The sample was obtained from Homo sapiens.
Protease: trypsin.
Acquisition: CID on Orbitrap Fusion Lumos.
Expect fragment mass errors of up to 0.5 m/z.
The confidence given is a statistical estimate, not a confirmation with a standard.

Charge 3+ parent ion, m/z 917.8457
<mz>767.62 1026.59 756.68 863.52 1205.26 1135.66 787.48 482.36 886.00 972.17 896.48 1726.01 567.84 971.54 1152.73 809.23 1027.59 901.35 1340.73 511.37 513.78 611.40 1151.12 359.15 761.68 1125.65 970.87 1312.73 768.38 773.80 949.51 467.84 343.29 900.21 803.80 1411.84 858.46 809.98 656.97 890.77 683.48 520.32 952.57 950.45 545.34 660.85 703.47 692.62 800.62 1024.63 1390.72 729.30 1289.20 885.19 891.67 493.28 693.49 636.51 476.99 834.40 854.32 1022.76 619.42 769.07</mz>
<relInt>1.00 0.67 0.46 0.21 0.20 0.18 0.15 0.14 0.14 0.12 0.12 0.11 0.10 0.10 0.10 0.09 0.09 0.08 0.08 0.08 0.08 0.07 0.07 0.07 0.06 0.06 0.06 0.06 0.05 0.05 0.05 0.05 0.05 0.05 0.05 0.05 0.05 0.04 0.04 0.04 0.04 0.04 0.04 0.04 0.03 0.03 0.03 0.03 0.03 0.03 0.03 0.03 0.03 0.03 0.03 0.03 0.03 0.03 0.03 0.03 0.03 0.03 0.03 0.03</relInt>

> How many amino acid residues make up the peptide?
25 residues long.

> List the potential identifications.
[TMT6plex]-LPPVGSTASLC[Carbamidomethyl]VSQVPAAPAHPPLR 99%

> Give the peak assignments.
y4 = 482.36; y5 +H = 619.42; y7 +PA = 787.48; y8 +A = 858.46; y10 +PA = 1026.59; y10^2 = 513.78; y11 +V = 1125.65; y13 +SQ = 1340.73; y15^2 +C[Carbamidomethyl]V = 800.62; y24^2 = 1205.26; b1 +[TMT6plex]-L = 343.29; b4 +PPV = 636.51; b5 +G = 693.49; b8 +STA = 952.57; b10 +SL = 1152.73; b11 +C[Carbamidomethyl] = 1312.73; b12 +V = 1411.84; b15 +SQV = 1726.01; b21^2 = 1135.66; b24^2 +PPL = 1289.20; b15^2 or b7-H2O = 863.52; y10 M+1 = 1027.59

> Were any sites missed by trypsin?
No site was missed.

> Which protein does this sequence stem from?
Puratrophin-1 (PLEKHG4, Q58EX7), residues 649 to 673.

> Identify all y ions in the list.
y4, y5, y7, y8, y10, y11, y13, y15 and y24.